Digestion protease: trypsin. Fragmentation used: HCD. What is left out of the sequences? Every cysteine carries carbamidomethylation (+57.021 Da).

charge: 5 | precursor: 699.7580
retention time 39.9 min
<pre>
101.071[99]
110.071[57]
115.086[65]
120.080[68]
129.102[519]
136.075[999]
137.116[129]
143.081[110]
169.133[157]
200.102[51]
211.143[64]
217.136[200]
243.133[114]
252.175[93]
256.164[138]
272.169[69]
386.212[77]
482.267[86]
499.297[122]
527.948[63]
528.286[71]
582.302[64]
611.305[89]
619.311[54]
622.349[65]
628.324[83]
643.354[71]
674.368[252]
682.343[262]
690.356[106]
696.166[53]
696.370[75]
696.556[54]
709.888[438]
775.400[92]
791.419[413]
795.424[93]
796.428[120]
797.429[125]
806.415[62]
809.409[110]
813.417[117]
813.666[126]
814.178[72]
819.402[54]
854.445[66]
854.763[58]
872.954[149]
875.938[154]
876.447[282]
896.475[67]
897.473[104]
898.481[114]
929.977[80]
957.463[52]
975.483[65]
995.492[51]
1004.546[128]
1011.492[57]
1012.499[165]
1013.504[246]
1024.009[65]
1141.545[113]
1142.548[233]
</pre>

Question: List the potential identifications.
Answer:
1) IMKAQAYQTGKDISTNYYASQKKTFEINPR, probability 99%

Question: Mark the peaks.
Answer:
immonium Q	101.071
immonium F	120.080
immonium Y	136.075
internal AQ	200.102
a2	217.136
internal EI	243.133
y2	272.169
y3	386.212
y4-17	482.267
y4	499.297
y13^3	527.948
y13^3 iso1	528.286
y14^3	582.302
y5-17	611.305
b6	643.354
y11^2	674.368
y12^2	709.888
y6	775.400
y13^2	791.419
b7	806.415
y14^2	872.954
b16^2	875.938
y7	876.447
y15^2	929.977
b17^2	957.463
y8	1004.546
y17^2	1024.009

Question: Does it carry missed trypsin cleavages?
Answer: Missed cleavage count: 4; located after K3, K11, K22 and K23.

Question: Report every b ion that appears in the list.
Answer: b6, b7, b16 and b17.

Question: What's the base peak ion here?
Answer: The signal at m/z 136.075 corresponds to immonium Y, namely the immonium ion of tyrosine.